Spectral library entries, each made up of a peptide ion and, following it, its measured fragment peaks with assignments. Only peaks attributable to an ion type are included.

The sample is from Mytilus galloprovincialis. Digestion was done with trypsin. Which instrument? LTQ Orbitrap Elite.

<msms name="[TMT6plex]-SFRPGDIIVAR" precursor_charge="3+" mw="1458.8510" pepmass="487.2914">
<Mz>112.0870 120.0806 158.0926 175.1189 229.1296 230.1703 270.1082 317.2012 345.2259 458.3087 464.2707 558.3265 571.3934 603.3461 743.4400 840.4926 872.4425</Mz>
<i>18 34 16 87 18 97 38 26 35 58 25 13 58 64 37 100 61</i>
<ion>"imm R-NH3" "imm F" "y(1)-NH3" "y(1)" "y(2)-NH3" "cleaved tag" "internal-PGD" "b(1)" "y(3)" "y(4)" "b(2)" "b(8)²⁺" "y(5)" "b(3)-NH3" "y(7)" "y(8)" "b(6)-NH3"</ion>
</msms>
Assignment confidence: secure

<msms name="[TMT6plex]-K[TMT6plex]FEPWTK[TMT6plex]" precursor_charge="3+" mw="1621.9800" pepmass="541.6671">
<Mz>120.0804 230.1698 376.2741 385.1868 477.3231 587.4266 663.4015 734.4912 760.4553 835.5410 863.5387 889.4947 1036.5603</Mz>
<i>10 76 26 6 50 7 19 15 100 12 29 10 12</i>
<ion>"imm F" "cleaved tag" "y(1)" "internal-PWT" "y(2)" "b(1)" "y(3)" "b(2)" "y(4)" "a(3)" "b(3)" "y(5)" "y(6)"</ion>
</msms>
Assignment confidence: secure

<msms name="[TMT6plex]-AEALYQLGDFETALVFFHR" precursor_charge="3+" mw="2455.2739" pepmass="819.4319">
<Mz>101.0706 110.0712 120.0809 136.0756 175.1188 230.1709 292.1301 295.1511 301.2079 312.1793 402.2551 430.2483 442.2214 459.2474 473.2933 501.2865 586.3744 589.2891 606.3126 614.3702 688.3584 705.3809 749.4395 777.4333 877.4966 889.5034 905.4907 973.5309 990.5514 1102.5709 1119.5873 1190.6198 1266.6660 1381.6824 1420.6833 1438.7104 1551.7798</Mz>
<i>10 7 25 45 11 4 5 9 6 4 3 13 3 4 8 52 12 5 14 100 3 14 6 52 11 20 45 5 27 4 17 10 10 4 3 25 6</i>
<ion>"imm Q" "imm H" "imm F" "imm Y" "y(1)" "cleaved tag" "internal-YQ" "y(2)-NH3" "b(1)" "y(2)" "a(2)" "b(2)" "y(3)-NH3" "y(3)" "a(3)" "b(3)" "a(4)" "y(4)-NH3" "y(4)" "b(4)" "y(5)-NH3" "y(5)" "a(5)" "b(5)" "a(6)" "y(7)" "b(6)" "y(8)-NH3" "y(8)" "y(9)-NH3" "y(9)" "b(9)" "y(10)" "y(11)" "y(12)-H2O" "y(12)" "y(13)"</ion>
</msms>
Assignment confidence: secure

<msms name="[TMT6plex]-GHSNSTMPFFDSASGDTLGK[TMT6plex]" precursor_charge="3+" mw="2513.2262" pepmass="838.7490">
<Mz>104.0526 120.0806 217.1336 230.1700 245.1280 260.0879 274.1039 287.1929 376.2758 392.1976 396.2549 410.1702 424.2494 433.2971 483.2886 507.2239 511.2814 546.3805 594.2556 597.3318 625.3262 647.4288 684.3615 694.3469 712.3579 762.4551 785.4080 795.3942 813.4049 819.4769 888.5000 906.5076 916.4498 926.4376 944.4454 977.5446 1046.5651 1064.5750 1160.5632 1179.6044 1188.5588 1326.6627 1450.6655</Mz>
<i>5 17 31 27 26 5 3 4 16 4 5 4 15 69 4 17 9 29 4 4 13 34 5 4 20 16 27 42 70 39 4 49 45 20 100 19 4 29 9 28 7 9 4</i>
<ion>"imm M" "imm F" "internal-PF-CO" "cleaved tag" "internal-PF" "internal-SGD" "internal-DSA" "b(1)" "y(1)" "internal-PFF" "a(2)" "internal-FFD" "b(2)" "y(2)" "a(3)" "internal-PFFD" "b(3)" "y(3)" "internal-PFFDS" "a(4)" "b(4)" "y(4)" "a(5)" "b(5)-H2O" "b(5)" "y(5)" "a(6)" "b(6)-H2O" "b(6)" "y(6)" "y(7)-H2O" "y(7)" "a(7)" "b(7)-H2O" "b(7)" "y(8)" "y(9)-H2O" "y(9)" "a(9)" "y(10)" "b(9)" "y(11)" "b(11)"</ion>
</msms>
Assignment confidence: secure

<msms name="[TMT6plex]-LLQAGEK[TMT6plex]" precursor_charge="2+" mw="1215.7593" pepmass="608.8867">
<Mz>101.0703 230.1695 315.2587 343.2538 376.2750 428.3416 456.3374 505.3182 556.3998 562.3386 584.3954 627.4340 633.3758 655.4330 712.4501 743.4207 744.4049 761.4353 813.5003 841.4960 874.5162 1216.7676</Mz>
<i>4 100 29 40 18 5 28 5 6 23 27 4 33 13 5 4 6 19 4 9 28 12</i>
<ion>"imm Q" "cleaved tag" "a(1)" "b(1)" "y(1)" "a(2)" "b(2)" "y(2)" "a(3)" "y(3)" "b(3)" "a(4)" "y(4)" "b(4)" "b(5)" "y(5)-H2O" "y(5)-NH3" "y(5)" "a(6)" "b(6)" "y(6)" "parent"</ion>
</msms>
Assignment confidence: secure

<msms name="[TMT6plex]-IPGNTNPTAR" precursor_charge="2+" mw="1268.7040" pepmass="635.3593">
<Mz>155.0811 158.0920 175.1187 230.1700 246.1563 269.1239 315.2592 343.2544 370.1719 427.2297 444.2554 484.2164 497.3276 541.2750 558.3000 611.3743 659.3505 712.4166 773.3909 798.4711 813.3883 826.4634 830.4117 909.4573 910.4406 927.4636</Mz>
<i>2 2 10 84 3 3 33 21 4 10 9 11 3 3 5 4 4 3 3 2 2 9 9 1 10 100</i>
<ion>"internal-PG" "y(1)-NH3" "y(1)" "cleaved tag" "y(2)" "internal-PGN" "a(1)" "b(1)" "internal-PGNT" "y(4)-NH3" "y(4)" "internal-PGNTN" "b(3)" "y(5)-NH3" "y(5)" "b(4)" "y(6)" "b(5)" "y(7)" "a(6)" "y(8)-NH3" "b(6)" "y(8)" "y(9)-H2O" "y(9)-NH3" "y(9)"</ion>
</msms>
Assignment confidence: secure